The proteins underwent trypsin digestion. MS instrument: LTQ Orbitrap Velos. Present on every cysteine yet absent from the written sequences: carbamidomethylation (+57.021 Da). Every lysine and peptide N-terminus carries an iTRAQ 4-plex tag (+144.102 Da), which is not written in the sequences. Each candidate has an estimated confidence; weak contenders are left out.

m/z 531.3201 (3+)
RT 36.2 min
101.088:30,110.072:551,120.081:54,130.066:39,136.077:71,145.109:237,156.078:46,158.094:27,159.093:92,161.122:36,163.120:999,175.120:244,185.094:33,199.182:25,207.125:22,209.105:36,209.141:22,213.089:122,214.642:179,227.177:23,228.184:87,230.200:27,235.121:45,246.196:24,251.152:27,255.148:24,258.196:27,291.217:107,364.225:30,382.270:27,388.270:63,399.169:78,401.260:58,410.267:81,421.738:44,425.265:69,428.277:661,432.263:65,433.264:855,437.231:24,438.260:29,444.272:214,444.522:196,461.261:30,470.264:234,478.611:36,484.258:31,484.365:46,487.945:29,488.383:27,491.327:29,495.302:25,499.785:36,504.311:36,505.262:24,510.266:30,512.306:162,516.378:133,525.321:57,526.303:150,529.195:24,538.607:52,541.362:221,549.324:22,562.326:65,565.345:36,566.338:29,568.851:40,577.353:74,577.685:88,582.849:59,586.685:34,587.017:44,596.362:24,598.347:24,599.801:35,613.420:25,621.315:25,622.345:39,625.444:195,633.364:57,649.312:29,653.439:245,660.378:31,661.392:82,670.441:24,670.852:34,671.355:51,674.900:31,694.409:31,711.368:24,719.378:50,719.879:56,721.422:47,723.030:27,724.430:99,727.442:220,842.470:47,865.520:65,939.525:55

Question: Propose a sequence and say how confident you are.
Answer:
- VKHPDWLHK (0.99)

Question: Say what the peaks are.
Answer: 110.07 -> imm. H | 159.09 -> imm. W | 185.09 -> internal PD-CO | 207.13 -> internal HP-CO | 213.09 -> internal PD | 214.64 -> y2 2+ | 235.12 -> internal HP | 251.15 -> internal LH | 291.22 -> y1 | 364.23 -> y4 2+ | 399.17 -> internal PDW | 410.27 -> y2-H2O | 421.74 -> y5 2+ | 428.28 -> y2 | 433.26 -> b5 2+ | 437.23 -> internal WLH | 461.26 -> y6-H2O 2+ | 470.26 -> y6 2+ | 488.38 -> a2 | 516.38 -> b2 | 525.32 -> prec-H2O 3+ | 526.30 -> b6 2+ | 541.36 -> y3 | 582.85 -> b7 2+ | 622.35 -> internal KHPD | 625.44 -> a3 | 649.31 -> internal PDWLH | 653.44 -> b3 | 674.90 -> y8 2+ | 727.44 -> y4 | 842.47 -> y5 | 865.52 -> b5 | 939.53 -> y6

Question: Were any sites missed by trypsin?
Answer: Cleavage did not occur after K2; the total is 1.

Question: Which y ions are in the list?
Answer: y1, y2, y3, y4, y5, y6 and y8.